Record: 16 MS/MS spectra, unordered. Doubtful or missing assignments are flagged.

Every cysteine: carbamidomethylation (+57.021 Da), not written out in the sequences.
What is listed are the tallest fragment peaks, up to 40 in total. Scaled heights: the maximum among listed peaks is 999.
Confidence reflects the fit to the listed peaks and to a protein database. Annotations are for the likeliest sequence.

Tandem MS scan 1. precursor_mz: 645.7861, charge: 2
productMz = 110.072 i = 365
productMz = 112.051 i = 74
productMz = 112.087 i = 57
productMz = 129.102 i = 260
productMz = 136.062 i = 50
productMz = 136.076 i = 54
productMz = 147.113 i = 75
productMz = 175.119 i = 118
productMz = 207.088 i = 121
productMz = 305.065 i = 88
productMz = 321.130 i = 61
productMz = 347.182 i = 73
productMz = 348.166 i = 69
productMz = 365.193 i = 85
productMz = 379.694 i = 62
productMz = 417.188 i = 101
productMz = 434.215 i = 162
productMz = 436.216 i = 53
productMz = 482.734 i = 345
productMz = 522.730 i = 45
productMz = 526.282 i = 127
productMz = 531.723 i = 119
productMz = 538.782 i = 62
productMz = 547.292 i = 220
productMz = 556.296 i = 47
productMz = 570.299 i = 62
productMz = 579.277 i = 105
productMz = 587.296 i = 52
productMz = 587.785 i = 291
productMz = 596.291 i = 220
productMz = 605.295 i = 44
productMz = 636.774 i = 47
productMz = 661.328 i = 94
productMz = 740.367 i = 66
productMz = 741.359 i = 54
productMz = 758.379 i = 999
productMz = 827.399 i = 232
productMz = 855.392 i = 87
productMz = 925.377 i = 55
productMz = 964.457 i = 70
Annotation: no ion series assigned
Proposed peptides: no confident match

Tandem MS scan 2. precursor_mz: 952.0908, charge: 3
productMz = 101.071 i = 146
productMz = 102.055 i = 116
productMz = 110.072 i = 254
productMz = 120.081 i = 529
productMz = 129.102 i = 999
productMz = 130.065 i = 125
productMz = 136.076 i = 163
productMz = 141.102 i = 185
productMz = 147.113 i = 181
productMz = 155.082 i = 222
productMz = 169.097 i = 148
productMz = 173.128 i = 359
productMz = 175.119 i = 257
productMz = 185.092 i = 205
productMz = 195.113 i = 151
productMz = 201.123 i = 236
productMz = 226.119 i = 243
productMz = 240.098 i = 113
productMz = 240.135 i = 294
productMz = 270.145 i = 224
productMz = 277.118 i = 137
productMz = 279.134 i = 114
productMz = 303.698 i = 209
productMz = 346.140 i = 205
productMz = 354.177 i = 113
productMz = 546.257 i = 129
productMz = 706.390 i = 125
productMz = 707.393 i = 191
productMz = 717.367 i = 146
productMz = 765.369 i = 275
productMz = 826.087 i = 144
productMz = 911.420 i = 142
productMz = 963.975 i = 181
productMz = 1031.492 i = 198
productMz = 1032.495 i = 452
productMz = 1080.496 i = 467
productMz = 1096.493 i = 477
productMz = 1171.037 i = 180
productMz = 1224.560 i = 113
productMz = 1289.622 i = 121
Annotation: no ion series assigned
Proposed peptides: unknown

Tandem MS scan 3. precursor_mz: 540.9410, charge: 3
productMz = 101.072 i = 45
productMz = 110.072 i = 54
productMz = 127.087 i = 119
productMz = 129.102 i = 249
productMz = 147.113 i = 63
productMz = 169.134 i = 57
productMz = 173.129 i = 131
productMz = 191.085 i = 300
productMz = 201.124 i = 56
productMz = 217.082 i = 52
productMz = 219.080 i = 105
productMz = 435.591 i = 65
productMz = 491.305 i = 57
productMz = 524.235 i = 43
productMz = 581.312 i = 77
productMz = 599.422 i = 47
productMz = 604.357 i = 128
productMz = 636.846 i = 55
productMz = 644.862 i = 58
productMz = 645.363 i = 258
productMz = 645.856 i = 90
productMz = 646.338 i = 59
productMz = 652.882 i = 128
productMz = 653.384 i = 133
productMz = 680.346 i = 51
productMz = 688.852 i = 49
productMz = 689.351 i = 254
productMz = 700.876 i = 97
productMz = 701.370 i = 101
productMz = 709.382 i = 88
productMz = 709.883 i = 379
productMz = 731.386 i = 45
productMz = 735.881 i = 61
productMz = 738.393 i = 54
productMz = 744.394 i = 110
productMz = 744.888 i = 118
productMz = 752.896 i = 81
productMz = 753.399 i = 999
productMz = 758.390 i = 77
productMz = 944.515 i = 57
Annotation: no ion series assigned
Proposed peptides: none found

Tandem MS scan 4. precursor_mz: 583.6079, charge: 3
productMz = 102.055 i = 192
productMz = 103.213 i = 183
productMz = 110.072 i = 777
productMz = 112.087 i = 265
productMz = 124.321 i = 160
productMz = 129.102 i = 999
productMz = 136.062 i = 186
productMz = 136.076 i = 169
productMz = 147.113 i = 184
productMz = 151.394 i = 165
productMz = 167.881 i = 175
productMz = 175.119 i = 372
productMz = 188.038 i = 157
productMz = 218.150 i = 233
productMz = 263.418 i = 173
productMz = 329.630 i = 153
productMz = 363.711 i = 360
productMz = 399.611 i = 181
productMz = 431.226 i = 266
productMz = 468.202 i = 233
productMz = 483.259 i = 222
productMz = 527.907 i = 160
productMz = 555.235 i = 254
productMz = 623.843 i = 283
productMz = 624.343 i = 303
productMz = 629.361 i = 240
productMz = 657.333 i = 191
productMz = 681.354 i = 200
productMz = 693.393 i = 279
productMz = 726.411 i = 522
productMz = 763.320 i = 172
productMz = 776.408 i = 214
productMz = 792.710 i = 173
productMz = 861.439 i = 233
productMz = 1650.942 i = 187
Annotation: no ion series assigned
Proposed peptides: no confident match

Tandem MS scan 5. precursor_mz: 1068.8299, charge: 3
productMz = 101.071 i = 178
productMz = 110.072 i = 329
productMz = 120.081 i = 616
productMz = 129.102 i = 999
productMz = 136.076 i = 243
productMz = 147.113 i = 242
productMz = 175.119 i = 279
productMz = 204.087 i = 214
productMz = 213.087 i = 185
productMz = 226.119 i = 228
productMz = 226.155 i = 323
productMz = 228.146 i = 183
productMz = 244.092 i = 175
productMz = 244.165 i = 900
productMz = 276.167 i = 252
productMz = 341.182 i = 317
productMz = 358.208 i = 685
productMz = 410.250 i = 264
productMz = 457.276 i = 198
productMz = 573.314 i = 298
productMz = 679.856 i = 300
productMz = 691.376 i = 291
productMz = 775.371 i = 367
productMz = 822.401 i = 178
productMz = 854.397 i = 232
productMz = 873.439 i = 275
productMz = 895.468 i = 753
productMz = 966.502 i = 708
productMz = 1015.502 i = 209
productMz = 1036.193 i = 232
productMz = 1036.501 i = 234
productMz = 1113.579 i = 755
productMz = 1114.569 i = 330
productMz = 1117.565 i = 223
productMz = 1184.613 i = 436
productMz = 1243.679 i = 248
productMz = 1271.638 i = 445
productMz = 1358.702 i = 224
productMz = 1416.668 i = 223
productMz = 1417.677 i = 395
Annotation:
129.10  y1-H2O
244.17  y2
1113.58  y10
895.47  y8
966.50  y9
358.21  y3
120.08  imm(F)
1271.64  y12
1184.61  y11
775.37  b7-H3PO4
1114.57  y10 M+1
226.16  y2-H2O
341.18  y3-NH3
679.86  b12-H3PO4++
573.31  b5-H3PO4
691.38  y6
410.25  b4-H3PO4
1243.68  b11-H3PO4
136.08  imm(Y)
147.11  y1
1036.50  y19-H2O++
854.40  b15-H3PO4++
1358.70  b12-H3PO4
457.28  y4
228.15  b2
101.07  imm(Q)
244.09  internal-DQ
Proposed peptides:
  ARLS(ph)YSDKNLIDSM(ox)DQSAFAGFSFVNPK [85%]
  ARLSYS(ph)DKNLIDSM(ox)DQSAFAGFSFVNPK [10%]
Localization is not certain.

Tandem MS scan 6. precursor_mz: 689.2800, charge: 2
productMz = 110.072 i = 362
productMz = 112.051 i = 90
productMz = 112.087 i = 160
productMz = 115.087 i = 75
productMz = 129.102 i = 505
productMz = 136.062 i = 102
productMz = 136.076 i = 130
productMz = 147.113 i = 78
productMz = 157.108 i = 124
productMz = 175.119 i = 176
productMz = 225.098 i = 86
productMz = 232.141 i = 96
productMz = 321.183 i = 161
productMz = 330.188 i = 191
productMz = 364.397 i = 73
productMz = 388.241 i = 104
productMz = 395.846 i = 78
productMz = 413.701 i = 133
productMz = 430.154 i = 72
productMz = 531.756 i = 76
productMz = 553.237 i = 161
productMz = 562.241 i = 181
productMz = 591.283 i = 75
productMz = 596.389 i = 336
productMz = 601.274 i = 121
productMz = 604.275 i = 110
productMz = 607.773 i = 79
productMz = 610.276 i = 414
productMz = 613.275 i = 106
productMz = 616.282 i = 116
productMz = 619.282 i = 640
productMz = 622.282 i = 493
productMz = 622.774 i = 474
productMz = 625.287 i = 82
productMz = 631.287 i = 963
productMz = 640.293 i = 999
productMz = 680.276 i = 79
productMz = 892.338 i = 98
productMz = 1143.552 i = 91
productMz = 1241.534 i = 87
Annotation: no ion series assigned
Proposed peptides: unknown

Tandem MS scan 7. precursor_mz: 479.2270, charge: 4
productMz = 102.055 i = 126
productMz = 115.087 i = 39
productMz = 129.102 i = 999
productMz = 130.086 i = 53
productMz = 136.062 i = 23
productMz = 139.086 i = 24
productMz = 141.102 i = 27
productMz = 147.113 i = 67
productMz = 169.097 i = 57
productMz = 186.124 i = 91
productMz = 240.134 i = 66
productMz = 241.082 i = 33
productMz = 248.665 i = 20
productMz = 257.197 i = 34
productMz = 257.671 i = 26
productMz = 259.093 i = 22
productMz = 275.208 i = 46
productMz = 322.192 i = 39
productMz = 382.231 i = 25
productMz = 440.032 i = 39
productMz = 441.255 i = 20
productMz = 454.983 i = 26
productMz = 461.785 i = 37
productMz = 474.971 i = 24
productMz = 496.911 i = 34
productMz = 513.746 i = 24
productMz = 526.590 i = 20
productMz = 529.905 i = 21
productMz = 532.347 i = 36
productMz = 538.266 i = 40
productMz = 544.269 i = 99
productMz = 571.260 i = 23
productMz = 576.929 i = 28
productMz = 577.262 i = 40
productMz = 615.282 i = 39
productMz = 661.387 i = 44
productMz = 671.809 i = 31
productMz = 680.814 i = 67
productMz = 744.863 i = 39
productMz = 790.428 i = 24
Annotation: no ion series assigned
Proposed peptides: none found

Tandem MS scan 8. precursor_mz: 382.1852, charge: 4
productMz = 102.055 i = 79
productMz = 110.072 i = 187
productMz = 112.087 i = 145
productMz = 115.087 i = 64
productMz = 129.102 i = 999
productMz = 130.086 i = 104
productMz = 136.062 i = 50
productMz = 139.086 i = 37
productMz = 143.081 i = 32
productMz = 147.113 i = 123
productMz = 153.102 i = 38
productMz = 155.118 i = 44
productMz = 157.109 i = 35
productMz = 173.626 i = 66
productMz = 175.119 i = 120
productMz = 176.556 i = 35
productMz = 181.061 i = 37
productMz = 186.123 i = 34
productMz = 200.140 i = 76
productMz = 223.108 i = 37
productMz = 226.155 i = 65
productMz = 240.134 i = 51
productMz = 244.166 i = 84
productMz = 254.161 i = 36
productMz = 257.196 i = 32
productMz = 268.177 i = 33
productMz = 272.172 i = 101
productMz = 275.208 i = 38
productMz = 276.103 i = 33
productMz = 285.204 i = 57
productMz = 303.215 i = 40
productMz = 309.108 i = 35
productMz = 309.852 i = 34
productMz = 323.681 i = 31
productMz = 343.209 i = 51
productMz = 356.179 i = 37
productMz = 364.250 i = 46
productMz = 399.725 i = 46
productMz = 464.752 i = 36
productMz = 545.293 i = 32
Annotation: no ion series assigned
Proposed peptides: unknown

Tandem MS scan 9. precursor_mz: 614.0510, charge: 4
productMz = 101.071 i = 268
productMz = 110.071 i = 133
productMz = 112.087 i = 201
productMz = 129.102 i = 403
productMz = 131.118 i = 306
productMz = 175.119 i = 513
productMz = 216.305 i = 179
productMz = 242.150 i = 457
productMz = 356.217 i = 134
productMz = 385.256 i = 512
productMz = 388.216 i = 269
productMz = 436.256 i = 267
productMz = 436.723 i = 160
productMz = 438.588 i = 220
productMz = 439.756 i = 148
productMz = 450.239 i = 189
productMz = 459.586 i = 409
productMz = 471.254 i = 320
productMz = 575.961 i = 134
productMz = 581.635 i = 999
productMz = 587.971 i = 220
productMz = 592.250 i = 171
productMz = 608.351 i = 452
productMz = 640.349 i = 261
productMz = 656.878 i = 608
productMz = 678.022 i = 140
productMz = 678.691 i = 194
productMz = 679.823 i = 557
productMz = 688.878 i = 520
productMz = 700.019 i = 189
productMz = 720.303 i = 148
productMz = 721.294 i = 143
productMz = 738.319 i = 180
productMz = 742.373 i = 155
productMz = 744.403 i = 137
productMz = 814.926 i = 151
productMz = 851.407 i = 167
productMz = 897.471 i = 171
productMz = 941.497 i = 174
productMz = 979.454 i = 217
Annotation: no ion series assigned
Proposed peptides: unidentified

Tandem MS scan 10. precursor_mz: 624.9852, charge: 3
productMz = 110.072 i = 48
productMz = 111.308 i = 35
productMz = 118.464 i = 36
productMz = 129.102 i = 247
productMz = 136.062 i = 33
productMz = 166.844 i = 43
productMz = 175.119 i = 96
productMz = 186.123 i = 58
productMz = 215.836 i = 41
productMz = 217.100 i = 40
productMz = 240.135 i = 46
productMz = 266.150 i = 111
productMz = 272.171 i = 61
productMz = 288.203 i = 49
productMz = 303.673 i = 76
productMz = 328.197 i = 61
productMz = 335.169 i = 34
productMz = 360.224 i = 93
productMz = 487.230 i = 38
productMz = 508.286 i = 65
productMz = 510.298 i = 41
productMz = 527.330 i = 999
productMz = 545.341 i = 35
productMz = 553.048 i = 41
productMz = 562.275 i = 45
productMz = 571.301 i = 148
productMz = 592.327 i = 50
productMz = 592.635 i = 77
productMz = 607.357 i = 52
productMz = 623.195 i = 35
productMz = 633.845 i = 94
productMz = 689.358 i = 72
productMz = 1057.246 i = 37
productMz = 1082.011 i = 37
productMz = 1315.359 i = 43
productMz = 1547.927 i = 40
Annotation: no ion series assigned
Proposed peptides: no confident match

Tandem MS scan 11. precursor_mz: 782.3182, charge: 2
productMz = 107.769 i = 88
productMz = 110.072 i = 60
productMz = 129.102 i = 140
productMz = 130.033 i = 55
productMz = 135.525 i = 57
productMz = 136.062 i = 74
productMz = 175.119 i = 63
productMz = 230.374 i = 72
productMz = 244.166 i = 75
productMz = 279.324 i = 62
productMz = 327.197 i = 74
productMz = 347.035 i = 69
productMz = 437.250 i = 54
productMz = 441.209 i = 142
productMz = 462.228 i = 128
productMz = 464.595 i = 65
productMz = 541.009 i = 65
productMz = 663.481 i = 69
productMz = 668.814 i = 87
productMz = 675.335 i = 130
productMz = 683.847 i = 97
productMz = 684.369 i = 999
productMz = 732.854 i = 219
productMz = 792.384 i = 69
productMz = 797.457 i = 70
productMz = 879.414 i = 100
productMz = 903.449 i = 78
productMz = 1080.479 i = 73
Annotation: no ion series assigned
Proposed peptides: unknown

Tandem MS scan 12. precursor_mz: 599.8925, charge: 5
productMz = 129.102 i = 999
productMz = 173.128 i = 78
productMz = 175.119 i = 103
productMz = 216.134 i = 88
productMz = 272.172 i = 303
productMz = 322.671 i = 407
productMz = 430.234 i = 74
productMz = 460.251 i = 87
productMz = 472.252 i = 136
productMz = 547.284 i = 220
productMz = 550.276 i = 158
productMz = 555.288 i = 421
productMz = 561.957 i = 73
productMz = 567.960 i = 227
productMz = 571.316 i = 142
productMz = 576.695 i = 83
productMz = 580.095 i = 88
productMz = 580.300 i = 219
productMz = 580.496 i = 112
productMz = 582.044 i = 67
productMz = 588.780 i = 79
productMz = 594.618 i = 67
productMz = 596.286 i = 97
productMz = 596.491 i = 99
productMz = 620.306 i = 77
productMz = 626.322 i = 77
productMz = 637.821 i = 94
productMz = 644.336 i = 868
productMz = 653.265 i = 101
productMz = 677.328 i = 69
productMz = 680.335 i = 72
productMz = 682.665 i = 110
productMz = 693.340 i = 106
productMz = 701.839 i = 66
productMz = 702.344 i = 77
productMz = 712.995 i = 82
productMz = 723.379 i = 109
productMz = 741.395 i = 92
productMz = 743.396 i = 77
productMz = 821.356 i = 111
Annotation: no ion series assigned
Proposed peptides: no confident match

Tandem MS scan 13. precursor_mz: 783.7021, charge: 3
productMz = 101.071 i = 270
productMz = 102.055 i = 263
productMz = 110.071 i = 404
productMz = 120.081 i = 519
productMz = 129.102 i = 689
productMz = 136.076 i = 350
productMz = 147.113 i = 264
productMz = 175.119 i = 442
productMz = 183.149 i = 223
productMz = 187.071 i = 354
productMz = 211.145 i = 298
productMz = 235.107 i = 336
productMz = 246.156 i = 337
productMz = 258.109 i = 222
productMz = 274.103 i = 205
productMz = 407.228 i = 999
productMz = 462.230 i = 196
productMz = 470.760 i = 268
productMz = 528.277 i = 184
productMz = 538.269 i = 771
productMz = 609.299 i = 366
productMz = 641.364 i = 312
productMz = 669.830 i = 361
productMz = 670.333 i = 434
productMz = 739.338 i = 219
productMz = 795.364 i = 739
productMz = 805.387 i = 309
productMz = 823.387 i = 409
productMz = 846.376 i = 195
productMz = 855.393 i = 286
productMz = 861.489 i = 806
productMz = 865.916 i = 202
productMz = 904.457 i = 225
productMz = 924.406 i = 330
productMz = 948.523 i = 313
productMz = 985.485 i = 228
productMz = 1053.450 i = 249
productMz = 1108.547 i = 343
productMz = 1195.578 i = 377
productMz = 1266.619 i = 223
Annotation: no ion series assigned
Proposed peptides: unidentified

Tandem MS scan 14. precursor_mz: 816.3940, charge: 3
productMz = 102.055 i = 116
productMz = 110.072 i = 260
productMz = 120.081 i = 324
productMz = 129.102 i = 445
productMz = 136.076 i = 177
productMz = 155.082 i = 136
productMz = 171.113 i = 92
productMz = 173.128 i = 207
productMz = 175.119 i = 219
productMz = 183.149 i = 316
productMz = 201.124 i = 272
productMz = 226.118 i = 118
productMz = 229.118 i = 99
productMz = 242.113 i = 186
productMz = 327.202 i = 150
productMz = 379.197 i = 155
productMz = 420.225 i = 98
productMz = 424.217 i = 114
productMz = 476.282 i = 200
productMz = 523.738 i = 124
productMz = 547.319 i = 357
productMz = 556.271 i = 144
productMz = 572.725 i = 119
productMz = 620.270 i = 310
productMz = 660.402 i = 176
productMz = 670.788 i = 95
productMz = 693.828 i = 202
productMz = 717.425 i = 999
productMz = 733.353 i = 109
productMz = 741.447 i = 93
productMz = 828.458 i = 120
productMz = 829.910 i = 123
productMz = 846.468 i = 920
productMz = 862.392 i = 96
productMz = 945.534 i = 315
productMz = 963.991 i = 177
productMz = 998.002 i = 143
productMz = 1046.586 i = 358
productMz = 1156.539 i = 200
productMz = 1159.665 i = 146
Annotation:
717.43  y7
846.47  y8
1046.59  y10
547.32  y5
945.53  y9
201.12  internal-TV
110.07  imm(H)
175.12  y1
173.13  internal-TV-CO
476.28  y4
242.11  b3
660.40  y6
1159.67  y11
998.00  y19-H3PO4++
155.08  internal-GP
829.91  y15++
102.06  imm(E)
424.22  b5-H3PO4
229.12  internal-DL
171.11  internal-GI
Proposed peptides:
  SGPIS(ph)PGIHSCDLTVEGLATVTR [80%]
  SGPISPGIHS(ph)CDLTVEGLATVTR [20%]
Localization is not certain.

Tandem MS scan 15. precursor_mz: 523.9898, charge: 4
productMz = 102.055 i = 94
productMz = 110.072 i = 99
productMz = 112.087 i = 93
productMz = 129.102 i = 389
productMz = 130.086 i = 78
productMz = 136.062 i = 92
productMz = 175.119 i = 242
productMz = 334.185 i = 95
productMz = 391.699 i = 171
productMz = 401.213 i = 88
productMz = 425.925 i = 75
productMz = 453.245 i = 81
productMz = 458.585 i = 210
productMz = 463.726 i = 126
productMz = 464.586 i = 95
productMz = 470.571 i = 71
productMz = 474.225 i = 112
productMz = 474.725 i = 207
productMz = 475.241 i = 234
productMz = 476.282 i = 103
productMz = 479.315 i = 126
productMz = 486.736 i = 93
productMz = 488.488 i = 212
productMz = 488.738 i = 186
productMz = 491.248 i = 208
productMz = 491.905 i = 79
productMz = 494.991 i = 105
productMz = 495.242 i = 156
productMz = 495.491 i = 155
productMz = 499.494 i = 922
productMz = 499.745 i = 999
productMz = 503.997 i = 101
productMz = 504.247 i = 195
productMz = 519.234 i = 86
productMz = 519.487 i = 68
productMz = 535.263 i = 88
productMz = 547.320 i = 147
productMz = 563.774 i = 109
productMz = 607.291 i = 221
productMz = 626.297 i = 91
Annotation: no ion series assigned
Proposed peptides: not identified

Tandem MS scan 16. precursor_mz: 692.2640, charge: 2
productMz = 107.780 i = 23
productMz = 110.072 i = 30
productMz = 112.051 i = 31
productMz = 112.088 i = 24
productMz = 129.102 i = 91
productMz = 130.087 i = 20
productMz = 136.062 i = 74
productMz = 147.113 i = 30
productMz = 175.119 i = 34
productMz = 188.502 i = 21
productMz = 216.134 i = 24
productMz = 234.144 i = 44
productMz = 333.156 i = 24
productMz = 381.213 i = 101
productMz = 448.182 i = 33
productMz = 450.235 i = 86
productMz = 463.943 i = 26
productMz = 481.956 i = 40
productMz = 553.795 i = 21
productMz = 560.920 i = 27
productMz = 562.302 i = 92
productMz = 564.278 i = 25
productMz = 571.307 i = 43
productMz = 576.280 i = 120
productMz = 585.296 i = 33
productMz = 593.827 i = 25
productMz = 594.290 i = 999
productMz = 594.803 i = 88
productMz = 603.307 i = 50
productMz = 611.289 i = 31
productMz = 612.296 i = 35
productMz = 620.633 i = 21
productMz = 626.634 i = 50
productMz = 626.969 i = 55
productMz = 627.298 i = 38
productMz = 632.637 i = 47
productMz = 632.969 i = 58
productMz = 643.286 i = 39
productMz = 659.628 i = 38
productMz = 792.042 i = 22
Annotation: no ion series assigned
Proposed peptides: no confident match

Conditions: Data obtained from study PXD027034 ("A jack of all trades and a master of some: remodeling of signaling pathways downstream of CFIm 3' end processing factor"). This one is from Homo sapiens. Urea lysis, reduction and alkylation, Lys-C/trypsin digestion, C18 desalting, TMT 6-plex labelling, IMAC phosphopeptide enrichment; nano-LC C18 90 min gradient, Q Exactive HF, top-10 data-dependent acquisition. Instrument | Q Exactive HF.